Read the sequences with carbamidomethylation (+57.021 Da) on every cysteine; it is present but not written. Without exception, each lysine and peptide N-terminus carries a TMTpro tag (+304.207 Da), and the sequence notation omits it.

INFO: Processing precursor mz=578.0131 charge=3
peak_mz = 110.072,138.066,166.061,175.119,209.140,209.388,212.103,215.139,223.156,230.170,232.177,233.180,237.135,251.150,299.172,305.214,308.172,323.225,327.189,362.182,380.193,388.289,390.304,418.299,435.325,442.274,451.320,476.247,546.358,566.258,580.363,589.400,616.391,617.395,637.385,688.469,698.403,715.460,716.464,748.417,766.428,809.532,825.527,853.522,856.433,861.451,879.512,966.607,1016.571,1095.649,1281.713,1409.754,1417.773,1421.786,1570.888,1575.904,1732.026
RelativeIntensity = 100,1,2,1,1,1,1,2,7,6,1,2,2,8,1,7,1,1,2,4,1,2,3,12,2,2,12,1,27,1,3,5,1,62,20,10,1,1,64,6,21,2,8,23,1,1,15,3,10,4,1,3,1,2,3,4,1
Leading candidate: LQAVHLEGEK (secure)
Elemental formula: C65[13C]14H132N16[15N]4O22
Error: -0.1 ppm
Intensity explained: 90%
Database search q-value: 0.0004
Organism: Homo sapiens
Observed mass: 1731.017 Da
Order taken from the database: none
Fragment ions:
110.072	immonium H
716.464	b(4)
617.395	b(3)
546.358	b(2)
853.522	b(5)
766.428	y(4)
637.385	y(3)
879.512	y(5)
451.320	y(1)
418.299	b(1)
688.469	a(4)
1016.571	y(6)
825.527	a(5)
251.150	int(HL)
223.156	int(HL-CO)
305.214	whole tag
748.417	y(4)-H2O
589.400	a(3)
1095.649	b(7)
362.182	int(HLE-H2O)
580.363	y(2)
966.607	b(6)
390.304	a(1)
237.135	int(VH)
1732.026	p
380.193	int(HLE)
1281.713	b(9)
209.140	int(VH-CO)
308.172	int(AVH)
299.172	int(QAV)

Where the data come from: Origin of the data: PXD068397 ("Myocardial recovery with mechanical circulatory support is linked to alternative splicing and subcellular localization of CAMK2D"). The sample originates from Homo sapiens. The protease here was trypsin. Analysis was carried out on Q Exactive HF-X. Charge deconvolution was applied to those fragments whose charge was readable.